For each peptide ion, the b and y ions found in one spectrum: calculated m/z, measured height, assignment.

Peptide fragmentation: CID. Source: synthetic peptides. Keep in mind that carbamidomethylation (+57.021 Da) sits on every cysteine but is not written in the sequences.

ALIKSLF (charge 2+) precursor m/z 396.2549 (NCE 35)
166.09,12.00 (y1)
185.13,33.01 (b2)
298.21,5.00 (b3)
304.19,3.00 (y5++)
360.74,4.00 (y6++)
366.20,1.00 (y3)
494.30,13.00 (y4)
607.38,100.00 (y5)
626.42,21.00 (b6)

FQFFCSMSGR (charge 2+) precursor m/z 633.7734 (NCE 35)
232.14,3.00 (y2)
276.13,34.01 (b2)
319.17,7.00 (y3)
423.20,15.00 (b3)
450.21,5.00 (y4)
496.21,4.00 (y8++)
537.24,14.00 (y5)
560.24,6.00 (y9++)
570.27,7.00 (b4)
697.28,25.00 (y6)
730.30,4.00 (b5)
817.33,2.00 (b6)
844.34,36.01 (y7)
948.37,3.00 (b7)
991.41,100.00 (y8)
1035.41,2.00 (b8)
1092.43,1.00 (b9)

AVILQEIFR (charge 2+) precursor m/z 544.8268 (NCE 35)
171.11,9.00 (b2)
175.12,8.00 (y1)
284.20,35.01 (b3)
322.19,36.01 (y2)
346.69,4.00 (y5++)
397.28,22.00 (b4)
403.23,6.00 (y6++)
435.27,18.99 (y3)
459.77,100.00 (y7++)
509.31,10.00 (y8++)
525.34,21.00 (b5)
564.31,35.01 (y4)
654.38,13.00 (b6)
692.37,75.00 (y5)
767.47,25.00 (b7)
805.46,64.99 (y6)
914.53,13.00 (b8)
918.54,52.98 (y7)

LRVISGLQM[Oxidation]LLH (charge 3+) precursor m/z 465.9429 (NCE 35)
156.08,6.67 (y1)
185.13,8.33 (b3++)
241.68,3.33 (b4++)
265.14,8.33 (y4++)
269.16,18.33 (y2)
270.19,6.67 (b2)
285.19,3.33 (b5++)
313.70,11.66 (b6++)
329.17,83.35 (y5++)
369.26,6.67 (b3)
370.24,79.98 (b7++)
382.24,28.34 (y3)
385.72,31.67 (y6++)
414.23,30.00 (y7++)
434.27,61.67 (b8++)
457.74,54.98 (y8++)
482.34,23.33 (b4)
507.79,30.00 (b9++)
514.28,3.33 (y9++)
529.28,100.00 (y4)
563.82,3.33 (y10++)
564.33,33.33 (b10++)
569.38,18.33 (b5)
620.88,23.33 (b11++)
626.40,63.33 (b6)
641.87,25.00 (y11++)
657.34,100.00 (y5)
739.48,53.32 (b7)
770.42,1.67 (y6)
867.54,3.33 (b8)